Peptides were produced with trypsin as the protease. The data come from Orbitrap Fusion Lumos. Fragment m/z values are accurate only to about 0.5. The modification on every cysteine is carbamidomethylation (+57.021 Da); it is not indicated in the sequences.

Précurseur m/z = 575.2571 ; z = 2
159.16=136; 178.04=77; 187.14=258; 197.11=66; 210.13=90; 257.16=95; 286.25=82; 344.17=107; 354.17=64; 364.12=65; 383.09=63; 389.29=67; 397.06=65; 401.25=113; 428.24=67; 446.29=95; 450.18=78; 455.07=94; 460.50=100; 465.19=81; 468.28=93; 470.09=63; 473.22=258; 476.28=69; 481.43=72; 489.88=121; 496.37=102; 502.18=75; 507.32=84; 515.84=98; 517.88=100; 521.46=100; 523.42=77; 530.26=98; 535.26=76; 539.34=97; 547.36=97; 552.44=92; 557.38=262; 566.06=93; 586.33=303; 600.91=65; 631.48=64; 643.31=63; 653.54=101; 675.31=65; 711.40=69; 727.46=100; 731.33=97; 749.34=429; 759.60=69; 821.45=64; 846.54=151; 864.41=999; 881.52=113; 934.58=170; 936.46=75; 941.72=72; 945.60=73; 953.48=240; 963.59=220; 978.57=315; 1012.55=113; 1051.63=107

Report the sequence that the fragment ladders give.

The precursor at m/z 575.2571 with charge 2+ has a neutral mass of 1148.500 Da.

The y ladder begins at 19.018 (water plus a proton) and is read from the C-terminus:
y2 257.16: +238.14 = a gap that fits H + T (order open)
y3 344.17: +87.01 = S
y4 473.22: +129.05 = E
y5 586.33: +113.11 = L/I
y6 749.34: +163.01 = Y
y7 864.41: +115.07 = D
y8 963.59: +99.18 = V
MH+ minus the last y ion: 185.92 = a gap that fits W, or A + D, or E + G, or S + V (order open)

Starting from a proton (1.007), the b series reads from the N-terminus:
b? 187.14: +186.13 = a gap that fits W, or A + D, or E + G, or S + V (order open)
b? 286.25: +99.11 = V
b? 401.25: +115.00 = D

Reading, N- to C-terminus: <gap 186.13>VDYLES<gap 238.14> (unresolved stretches are given as masses). Each L may be isoleucine.

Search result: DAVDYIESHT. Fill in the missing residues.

186.13 = DA (calculated 186.064)
238.14 = HT (calculated 238.107)
The whole peptide comes to 1148.499 Da, against 1148.500 measured.

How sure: confident, 99%
Fragment assignments:
257.16  y2+
344.17  y3+
473.22  y4+
586.33  y5+
749.34  y6+
864.41  y7+
963.59  y8+
517.88  y9++
187.14  b2+
286.25  b3+
401.25  b4+
515.84  b9++
731.33  y6-H2O+
945.60  y8-H2O+
383.09  b4-H2O+
1012.55  b9-H2O+
159.16  a2+